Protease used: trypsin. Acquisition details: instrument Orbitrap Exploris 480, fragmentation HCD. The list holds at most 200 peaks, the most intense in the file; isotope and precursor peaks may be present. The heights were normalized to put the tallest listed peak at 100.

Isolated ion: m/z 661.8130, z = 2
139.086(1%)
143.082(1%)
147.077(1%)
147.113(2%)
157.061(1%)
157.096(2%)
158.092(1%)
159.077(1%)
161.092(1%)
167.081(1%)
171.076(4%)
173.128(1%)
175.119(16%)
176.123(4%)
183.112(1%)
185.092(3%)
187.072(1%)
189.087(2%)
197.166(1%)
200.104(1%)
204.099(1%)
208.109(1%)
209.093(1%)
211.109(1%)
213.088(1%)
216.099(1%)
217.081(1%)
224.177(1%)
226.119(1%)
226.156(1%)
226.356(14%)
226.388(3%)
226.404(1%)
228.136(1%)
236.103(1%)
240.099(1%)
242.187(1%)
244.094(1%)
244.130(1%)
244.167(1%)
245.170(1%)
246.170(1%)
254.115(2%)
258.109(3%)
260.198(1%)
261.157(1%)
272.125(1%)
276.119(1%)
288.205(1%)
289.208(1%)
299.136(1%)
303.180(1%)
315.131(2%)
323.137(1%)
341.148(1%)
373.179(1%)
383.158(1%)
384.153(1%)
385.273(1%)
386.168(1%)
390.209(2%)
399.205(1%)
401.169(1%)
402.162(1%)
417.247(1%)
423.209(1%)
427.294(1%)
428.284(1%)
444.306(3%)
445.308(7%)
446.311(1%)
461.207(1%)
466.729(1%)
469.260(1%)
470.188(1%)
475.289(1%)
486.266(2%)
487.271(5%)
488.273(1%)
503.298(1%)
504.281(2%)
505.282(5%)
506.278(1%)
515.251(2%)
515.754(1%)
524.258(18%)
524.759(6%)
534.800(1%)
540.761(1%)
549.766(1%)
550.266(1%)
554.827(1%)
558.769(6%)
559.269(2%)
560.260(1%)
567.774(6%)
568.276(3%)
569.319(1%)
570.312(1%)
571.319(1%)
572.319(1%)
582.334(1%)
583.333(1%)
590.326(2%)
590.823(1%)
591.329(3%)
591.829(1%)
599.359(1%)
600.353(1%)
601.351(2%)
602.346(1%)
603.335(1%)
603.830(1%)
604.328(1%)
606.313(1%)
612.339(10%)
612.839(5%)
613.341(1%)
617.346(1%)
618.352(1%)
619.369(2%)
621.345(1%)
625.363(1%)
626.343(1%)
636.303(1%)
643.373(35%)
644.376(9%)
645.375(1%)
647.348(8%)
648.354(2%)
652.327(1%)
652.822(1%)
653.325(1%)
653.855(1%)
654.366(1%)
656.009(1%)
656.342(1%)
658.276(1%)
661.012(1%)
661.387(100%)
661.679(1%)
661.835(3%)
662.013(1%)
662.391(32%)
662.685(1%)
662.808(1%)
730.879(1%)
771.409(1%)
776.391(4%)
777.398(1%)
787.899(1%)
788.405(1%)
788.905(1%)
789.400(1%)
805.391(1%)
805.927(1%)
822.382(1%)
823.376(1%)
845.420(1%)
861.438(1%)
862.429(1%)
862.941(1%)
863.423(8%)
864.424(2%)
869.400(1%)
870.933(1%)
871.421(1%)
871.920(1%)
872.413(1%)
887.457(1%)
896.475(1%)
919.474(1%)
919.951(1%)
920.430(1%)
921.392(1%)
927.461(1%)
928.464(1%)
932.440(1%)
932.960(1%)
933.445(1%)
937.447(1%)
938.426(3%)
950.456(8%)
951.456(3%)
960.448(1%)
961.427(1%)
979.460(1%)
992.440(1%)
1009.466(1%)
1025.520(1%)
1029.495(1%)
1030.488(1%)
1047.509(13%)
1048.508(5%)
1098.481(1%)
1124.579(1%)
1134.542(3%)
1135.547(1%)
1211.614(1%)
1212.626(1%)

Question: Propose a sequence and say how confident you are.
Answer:
* TSSPSSEGSLSQR (99%)

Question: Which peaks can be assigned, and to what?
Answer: 175.119 y1 +R, 303.180 y2 +Q, 390.209 y3 +S, 503.298 y4 +L, 590.326 y5 +S, 647.348 y6 +G, 776.391 y7 +E, 863.423 y8 +S, 950.456 y9 +S, 1047.509 y10 +P, 524.258 y10++, 1134.542 y11 +S, 567.774 y11++, 189.087 b2 +TS, 276.119 b3 +S, 158.092 y1-NH3, 486.266 y4-NH3, 845.420 y8-H2O, 423.209 y8-H2O++, 932.440 y9-H2O, 466.729 y9-H2O++, 1029.495 y10-H2O, 515.251 y10-H2O++, 558.769 y11-H2O++, 171.076 b2-H2O, 258.109 b3-H2O, 161.092 a2, 157.096 internal-SP-CO, 159.077 internal-EG-CO, 167.081 internal-SP-H2O, 185.092 internal-SP, 187.072 internal-EG, 216.099 internal-SQ, 217.081 internal-SE, 254.115 internal-SSP-H2O, 272.125 internal-SSP, 401.169 internal-PSSE, 176.123 y1 isotope, 515.754 y10-H2O++ isotope, 524.759 y10++ isotope, 559.269 y11-H2O++ isotope, 568.276 y11++ isotope, 648.354 y6 isotope, 777.398 y7 isotope, 864.424 y8 isotope, 933.445 y9-H2O isotope, 951.456 y9 isotope, 1048.508 y10 isotope, 1135.547 y11 isotope

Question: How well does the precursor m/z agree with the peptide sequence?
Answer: The deviation from the calculated m/z of 661.8128 is +0.3 ppm.

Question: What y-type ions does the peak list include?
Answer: y1, y2, y3, y4, y5, y6, y7, y8, y9, y10 and y11.

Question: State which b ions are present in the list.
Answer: b2 and b3.

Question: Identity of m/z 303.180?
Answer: mz=303.180; ion=y2; description=the last 2 residues (QR), charge 1+